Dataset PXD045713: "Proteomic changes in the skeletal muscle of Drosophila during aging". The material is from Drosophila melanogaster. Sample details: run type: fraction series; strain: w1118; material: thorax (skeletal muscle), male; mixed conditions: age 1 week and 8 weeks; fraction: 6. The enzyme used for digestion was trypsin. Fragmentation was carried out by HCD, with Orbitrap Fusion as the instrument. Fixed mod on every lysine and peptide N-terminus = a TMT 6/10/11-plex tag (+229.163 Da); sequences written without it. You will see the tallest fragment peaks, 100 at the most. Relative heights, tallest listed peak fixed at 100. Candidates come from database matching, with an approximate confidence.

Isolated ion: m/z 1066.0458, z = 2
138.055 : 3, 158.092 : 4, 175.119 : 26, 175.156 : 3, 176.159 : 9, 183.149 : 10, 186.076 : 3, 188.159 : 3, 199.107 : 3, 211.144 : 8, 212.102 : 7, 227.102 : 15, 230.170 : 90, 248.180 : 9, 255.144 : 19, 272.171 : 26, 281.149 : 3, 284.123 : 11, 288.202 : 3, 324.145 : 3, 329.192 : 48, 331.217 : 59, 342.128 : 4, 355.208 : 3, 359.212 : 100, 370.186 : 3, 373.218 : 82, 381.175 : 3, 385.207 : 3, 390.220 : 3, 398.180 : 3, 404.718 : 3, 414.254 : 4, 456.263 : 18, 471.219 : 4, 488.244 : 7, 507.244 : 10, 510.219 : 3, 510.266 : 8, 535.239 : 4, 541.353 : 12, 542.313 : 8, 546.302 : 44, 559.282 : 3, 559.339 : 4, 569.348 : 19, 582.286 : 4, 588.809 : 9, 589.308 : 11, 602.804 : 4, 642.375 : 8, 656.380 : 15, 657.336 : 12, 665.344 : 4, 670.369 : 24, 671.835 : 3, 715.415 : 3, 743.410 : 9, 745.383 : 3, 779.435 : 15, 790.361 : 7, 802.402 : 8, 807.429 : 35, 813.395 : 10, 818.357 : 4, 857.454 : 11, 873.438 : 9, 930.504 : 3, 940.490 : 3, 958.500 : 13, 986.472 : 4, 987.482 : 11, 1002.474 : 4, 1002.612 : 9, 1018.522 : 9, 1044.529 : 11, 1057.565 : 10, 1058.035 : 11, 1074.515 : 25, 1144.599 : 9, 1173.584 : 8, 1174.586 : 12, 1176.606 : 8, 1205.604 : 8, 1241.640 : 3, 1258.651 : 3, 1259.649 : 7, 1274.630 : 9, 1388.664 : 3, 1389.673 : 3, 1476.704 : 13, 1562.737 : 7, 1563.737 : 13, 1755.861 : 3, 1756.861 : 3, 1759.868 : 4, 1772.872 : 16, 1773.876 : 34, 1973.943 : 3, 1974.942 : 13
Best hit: EPLSSNTVSNAGSVADTPR, probability 99%
Mods: only the fixed ones
Chemical formula: C85[13C]4H148N25[15N]O34
Calculated mass: 2130.0756 Da
Intensity explained: 56%
Bond coverage: 17 of 18
Source protein: PDZ and LIM domain protein Zasp (Zasp52, A1ZA47)
What each peak is: 158.092 is y1-NH3 | 175.119 is y1 | 183.149 is internal PL-CO | 199.107 is internal TP | 211.144 is internal PL | 230.170 is cleaved tag | 255.144 is y2-NH3 | 272.171 is y2 | 331.217 is a1 | 355.208 is y3-H2O | 359.212 is b1 | 373.218 is y3 | 385.207 is internal PLSS | 456.263 is b2 | 471.219 is y4-NH3 | 488.244 is y4 | 541.353 is a3 | 559.282 is y5 | 569.348 is b3 | 656.380 is b4 | 715.415 is a5 | 743.410 is b5 | 745.383 is y7 | 802.402 is y8 | 857.454 is b6 | 873.438 is y9 | 930.504 is a7 | 940.490 is b7-H2O | 958.500 is b7 | 987.482 is y10 | 1057.565 is b8 | 1074.515 is y11 | 1144.599 is b9 | 1173.584 is y12 | 1258.651 is b10 | 1274.630 is y13 | 1388.664 is y14 | 1389.673 is y14 iso1 | 1562.737 is y16 | 1563.737 is y16 iso1 | 1772.872 is y18